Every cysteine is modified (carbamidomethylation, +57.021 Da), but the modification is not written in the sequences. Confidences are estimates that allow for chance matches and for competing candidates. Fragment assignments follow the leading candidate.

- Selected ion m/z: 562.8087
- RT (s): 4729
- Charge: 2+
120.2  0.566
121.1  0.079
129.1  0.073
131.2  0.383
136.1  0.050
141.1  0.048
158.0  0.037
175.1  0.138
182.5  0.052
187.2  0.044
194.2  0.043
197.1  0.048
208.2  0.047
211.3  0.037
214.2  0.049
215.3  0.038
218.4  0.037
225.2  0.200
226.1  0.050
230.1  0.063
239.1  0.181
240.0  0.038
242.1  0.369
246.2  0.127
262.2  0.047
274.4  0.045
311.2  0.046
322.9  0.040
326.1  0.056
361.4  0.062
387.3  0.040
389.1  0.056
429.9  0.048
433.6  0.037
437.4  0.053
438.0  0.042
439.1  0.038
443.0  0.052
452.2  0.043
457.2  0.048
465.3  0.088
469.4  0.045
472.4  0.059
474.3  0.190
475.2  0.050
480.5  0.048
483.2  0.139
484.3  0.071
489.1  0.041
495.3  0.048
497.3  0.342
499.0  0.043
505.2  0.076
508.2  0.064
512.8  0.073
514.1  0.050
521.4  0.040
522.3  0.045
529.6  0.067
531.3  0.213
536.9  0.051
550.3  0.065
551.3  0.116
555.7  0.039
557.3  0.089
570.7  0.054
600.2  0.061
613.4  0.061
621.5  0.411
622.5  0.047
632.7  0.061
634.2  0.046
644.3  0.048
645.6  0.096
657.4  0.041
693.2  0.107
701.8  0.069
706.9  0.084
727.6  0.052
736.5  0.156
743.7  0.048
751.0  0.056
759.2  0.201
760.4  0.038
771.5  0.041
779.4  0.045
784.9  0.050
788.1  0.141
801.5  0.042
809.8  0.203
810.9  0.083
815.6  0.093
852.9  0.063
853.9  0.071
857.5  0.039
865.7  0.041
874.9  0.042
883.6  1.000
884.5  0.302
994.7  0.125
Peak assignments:
175.1 → y1
262.2 → y2
474.3 → y4
621.5 → y5
736.5 → y6
883.6 → y7
242.1 → b2
994.7 → y8-NH3
497.3 → y8-H2O++
225.2 → b2-NH3
214.2 → a2
120.2 → imm F
475.2 → y4 isotope
622.5 → y5 isotope
884.5 → y7 isotope
Candidate: IQFDFLVSR, 99%
Calculated mass: 1123.6026 Da | Share of listed intensity explained: 41% | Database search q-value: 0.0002 | Observed mass: 1123.603 Da

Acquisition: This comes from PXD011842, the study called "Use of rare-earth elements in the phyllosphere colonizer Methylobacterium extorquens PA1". Derived from Methylorubrum extorquens PA1. Recorded for this sample: strain: PA1; material: bacterial cells; setting: in planta (Arabidopsis thaliana phyllosphere). Peptides were produced with trypsin as the protease. The instrument in this experiment was Orbitrap Fusion; ions were fragmented by HCD. Expect fragment mass errors of up to 0.5 m/z.